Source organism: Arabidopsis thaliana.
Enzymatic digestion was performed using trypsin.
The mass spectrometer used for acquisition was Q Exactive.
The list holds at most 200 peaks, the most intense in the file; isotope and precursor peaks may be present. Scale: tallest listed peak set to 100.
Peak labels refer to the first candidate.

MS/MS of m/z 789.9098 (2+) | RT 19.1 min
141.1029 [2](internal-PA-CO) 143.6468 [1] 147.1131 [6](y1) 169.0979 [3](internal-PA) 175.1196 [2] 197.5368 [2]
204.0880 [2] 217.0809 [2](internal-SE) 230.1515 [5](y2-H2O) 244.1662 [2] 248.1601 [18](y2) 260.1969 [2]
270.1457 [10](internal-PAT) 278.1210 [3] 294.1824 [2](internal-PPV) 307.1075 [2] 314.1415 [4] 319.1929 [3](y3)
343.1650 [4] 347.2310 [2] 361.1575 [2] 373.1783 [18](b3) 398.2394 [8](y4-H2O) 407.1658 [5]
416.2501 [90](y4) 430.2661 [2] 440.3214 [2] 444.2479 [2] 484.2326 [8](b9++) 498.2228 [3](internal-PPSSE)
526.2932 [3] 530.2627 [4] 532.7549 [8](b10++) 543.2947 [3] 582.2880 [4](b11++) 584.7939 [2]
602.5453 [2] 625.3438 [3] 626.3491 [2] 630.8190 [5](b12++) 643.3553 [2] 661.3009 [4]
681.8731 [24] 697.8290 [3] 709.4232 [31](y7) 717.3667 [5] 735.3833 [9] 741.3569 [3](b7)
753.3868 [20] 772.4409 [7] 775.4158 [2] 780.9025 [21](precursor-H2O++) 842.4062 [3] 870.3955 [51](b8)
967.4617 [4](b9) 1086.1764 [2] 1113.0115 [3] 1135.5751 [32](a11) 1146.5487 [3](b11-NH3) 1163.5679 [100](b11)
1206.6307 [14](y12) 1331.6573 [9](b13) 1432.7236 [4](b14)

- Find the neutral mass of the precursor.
  Neutral mass: 1577.805 Da; formula: (m/z − 1.00728) × 2.

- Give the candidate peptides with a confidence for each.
  RSEPPSSEPPVPATK
Match confidence: 99%